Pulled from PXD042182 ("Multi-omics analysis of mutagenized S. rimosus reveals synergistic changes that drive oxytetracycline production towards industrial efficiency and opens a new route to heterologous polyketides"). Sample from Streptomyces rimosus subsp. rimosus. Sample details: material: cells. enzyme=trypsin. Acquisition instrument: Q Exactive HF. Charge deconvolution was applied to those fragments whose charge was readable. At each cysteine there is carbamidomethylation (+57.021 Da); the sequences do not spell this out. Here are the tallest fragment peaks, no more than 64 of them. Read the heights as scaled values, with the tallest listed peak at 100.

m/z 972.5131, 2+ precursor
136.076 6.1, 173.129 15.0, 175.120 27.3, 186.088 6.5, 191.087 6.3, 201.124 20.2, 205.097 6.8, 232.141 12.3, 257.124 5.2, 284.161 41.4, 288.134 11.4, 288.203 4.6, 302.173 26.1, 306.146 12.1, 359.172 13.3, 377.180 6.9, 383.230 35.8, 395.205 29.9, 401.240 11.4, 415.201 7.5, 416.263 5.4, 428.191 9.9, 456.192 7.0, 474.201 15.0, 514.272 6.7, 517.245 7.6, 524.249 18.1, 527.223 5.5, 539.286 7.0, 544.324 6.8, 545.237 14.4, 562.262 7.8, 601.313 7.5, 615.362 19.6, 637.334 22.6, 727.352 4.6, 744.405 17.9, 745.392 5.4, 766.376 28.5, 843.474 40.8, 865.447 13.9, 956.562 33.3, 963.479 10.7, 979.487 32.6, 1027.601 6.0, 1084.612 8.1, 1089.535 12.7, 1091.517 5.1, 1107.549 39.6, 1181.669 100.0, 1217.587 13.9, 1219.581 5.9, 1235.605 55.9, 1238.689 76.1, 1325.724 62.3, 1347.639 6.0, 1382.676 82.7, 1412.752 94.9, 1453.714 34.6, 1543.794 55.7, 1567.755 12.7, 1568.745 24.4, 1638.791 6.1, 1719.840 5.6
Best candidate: SLTVMSSGPGAIVEAQQIR
Estimated confidence: very high, 99%
Modifications: none | Chemical formula: C82H142N24O28S | Monoisotopic mass: 1943.0146 Da | Precursor mass error: -1.5 ppm | Protein: Short chain dehydrogenase (SRIMR7_13705, A0ABY3YZQ7) | Position in protein: 133-151 | Protein's organism: Streptomyces rimosus
Fragment ions: 175.120: y(1); 288.203: y(2); 416.263: y(3); 544.324: y(4); 615.362: y(5); 744.405: y(6); 843.474: y(7); 956.562: y(8); 1027.601: y(9); 1084.612: y(10); 1181.669: y(11); 1238.689: y(12); 1325.724: y(13); 1412.752: y(14); 1543.794: y(15); 201.124: b(2); 302.173: b(3); 401.240: b(4); 284.161: b(3)-H2O; 383.230: b(4)-H2O; 514.272: b(5)-H2O; 173.129: a(2); 257.124: QQ internal